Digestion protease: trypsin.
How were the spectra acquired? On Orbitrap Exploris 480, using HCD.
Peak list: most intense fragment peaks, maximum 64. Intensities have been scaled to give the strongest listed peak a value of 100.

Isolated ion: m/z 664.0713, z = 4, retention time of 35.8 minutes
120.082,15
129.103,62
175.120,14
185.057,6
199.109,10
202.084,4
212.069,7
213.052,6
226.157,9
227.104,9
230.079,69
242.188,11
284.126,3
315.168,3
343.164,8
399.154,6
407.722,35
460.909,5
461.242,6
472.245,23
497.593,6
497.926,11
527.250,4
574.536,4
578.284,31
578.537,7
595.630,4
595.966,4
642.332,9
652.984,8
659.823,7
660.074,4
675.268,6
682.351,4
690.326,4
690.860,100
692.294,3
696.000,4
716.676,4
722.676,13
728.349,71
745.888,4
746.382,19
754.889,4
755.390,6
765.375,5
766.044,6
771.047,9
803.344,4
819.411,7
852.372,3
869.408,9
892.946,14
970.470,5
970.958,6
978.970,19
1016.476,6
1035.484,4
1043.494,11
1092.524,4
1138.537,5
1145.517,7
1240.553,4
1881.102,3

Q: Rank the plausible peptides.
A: DNLKPEGDFEQPKPDEWRPAER
Probability correct: 99%

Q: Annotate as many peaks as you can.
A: immonium F = 120.082 | y(1) = 175.120 | int PE-CO = 199.109 | a(2) = 202.084 | b(2)-H2O = 212.069 | b(2)-NH3 = 213.052 | int KP = 226.157 | int PE = 227.104 | b(2) = 230.079 | int LK = 242.188 | int PEG = 284.126 | y(7)^3 = 315.168 | b(3) = 343.164 | int PEGD = 399.154 | y(6)^2 = 407.722 | y(11)^3 = 460.909 | y(11)^3 13C = 461.242 | y(7)^2 = 472.245 | y(9)^2 = 578.284 | y(19)^4 = 578.537 | y(14)^3 = 595.630 | y(14)^3 13C = 595.966 | y(10)^2 = 642.332 | y(16)^3 = 652.984 | precursor-NH3^4 = 659.823 | precursor-NH3^4 13C = 660.074 | int PEGDFE = 675.268 | y(11)-NH3^2 = 682.351 | y(11)^2 = 690.860 | y(17)^3 = 696.000 | y(18)^3 = 728.349 | y(12)-H2O^2 = 745.888 | y(12)-NH3^2 = 746.382 | y(12)^2 = 754.889 | y(12)^2 13C = 755.390 | y(19)^3 = 771.047 | y(13)^2 = 819.411 | b(8)-NH3 = 852.372 | b(8) = 869.408 | y(14)^2 = 892.946 | y(16)^2 = 978.970 | b(9) = 1016.476 | y(17)^2 = 1043.494 | y(9)-NH3 = 1138.537 | b(10) = 1145.517